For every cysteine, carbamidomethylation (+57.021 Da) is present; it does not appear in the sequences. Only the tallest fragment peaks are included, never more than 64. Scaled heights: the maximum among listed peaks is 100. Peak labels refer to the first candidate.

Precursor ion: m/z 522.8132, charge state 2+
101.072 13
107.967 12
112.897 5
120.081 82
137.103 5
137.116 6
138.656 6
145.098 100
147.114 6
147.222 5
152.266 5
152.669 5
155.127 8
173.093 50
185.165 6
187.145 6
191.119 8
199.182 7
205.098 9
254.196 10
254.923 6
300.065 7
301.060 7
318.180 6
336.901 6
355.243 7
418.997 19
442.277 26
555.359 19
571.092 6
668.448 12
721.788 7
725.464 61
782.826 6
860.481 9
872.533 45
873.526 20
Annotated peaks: 120.08 immonium F, 137.12 y1-18, 145.10 a2, 155.13 y1, 173.09 b2, 205.10 int(FG), 254.20 y2, 318.18 int(FGI), 355.24 y3, 442.28 y4, 555.36 y5, 668.45 y6, 725.46 y7, 872.53 y8
Shortlist:
- TAFGIISTVK(+8) (confidence 0.99)
Modifications: a heavy SILAC label on K10
Formula: C42[13C]6H81N9[15N]2O14
Share of listed intensity explained: 71%
Bonds covered: 8 of 9
Protein: Ribonuclease P protein subunit p30 (RPP30, P78346)
Location: 237-246
Organism: Homo sapiens
Measured neutral mass: 1043.612 Da
Residues whose order the peaks leave open: T1-A2

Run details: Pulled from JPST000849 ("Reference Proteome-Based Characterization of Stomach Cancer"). The sample originates from Homo sapiens. Quantitative proteomic characterization of stomach (gastric) cancer cell lines using a SILAC-labelled reference proteome as an internal standard. Several gastric cancer cell lines (SNU-1, SNU-5, SNU-16, MKN-45, MKN-74) were analysed with replicates and peptide fractionation. The digestion used trypsin. The instrument in this experiment was Q Exactive; ions were fragmented by HCD.